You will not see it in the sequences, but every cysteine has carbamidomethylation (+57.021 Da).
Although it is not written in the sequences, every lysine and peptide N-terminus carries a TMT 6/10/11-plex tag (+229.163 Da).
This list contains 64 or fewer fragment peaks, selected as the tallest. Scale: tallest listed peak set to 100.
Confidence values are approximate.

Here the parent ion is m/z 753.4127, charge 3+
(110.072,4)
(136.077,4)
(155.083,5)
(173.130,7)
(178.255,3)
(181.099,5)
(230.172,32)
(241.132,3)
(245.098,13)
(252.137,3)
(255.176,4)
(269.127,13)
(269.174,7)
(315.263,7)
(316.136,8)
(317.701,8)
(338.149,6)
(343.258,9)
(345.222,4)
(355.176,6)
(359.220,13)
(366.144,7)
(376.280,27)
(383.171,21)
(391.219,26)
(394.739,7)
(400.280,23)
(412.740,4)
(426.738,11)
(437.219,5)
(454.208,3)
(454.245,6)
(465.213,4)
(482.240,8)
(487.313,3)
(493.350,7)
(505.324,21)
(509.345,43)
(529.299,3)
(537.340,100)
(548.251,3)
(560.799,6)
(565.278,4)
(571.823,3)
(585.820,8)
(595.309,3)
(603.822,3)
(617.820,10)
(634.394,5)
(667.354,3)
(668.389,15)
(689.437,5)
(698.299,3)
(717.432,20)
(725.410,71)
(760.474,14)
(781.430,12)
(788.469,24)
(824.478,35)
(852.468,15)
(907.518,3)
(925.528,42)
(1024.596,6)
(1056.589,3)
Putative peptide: LGHPM[Oxidation]APGNNVTVGYEK (high, 99%)
Mods: oxidation on M5
Molecular formula: C94[13C]8H162N24[15N]2O29S
Calculated mass: 2257.1931 Da
Backbone bonds with an ion: 14 of 16
Assigned peaks: 110.072 (imm H), 136.077 (imm Y), 155.083 (int PG), 230.172 (whole tag), 245.098 (int PM[Oxidation]), 269.127 (int PGN), 269.174 (b3++), 315.263 (a1), 316.136 (int PM[Oxidation]A), 317.701 (b4++), 343.258 (b1), 376.280 (y1), 383.171 (int PGNN), 391.219 (b5++), 400.280 (b2), 412.740 (y5++), 426.738 (b6++), 482.240 (int PGNNV), 487.313 (y2-H2O), 505.324 (y2), 509.345 (a3), 537.340 (b3), 560.799 (b9++), 617.820 (b10++), 634.394 (b4), 667.354 (b11++), 668.389 (y3), 717.432 (b5-CH4SO), 725.410 (y4), 781.430 (b5), 788.469 (b6-CH4SO), 824.478 (y5), 852.468 (b6), 907.518 (y6-H2O), 925.528 (y6), 1024.596 (y7), 1056.589 (b9-CH4SO)

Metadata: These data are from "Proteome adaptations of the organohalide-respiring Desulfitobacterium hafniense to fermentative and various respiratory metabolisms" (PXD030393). The material is from Desulfitobacterium hafniense DCB-2. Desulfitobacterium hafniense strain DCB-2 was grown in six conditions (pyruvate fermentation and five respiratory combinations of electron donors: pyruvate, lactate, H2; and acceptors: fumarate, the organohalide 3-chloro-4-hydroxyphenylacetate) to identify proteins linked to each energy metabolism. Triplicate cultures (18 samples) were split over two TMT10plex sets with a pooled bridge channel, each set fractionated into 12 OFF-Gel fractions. The sample: strain: DCB-2; material: cells; extract: OFF-Gel peptide fraction; fraction: 09. Protease for the digest: trypsin. Note that the data were acquired on Orbitrap Fusion Lumos with HCD fragmentation.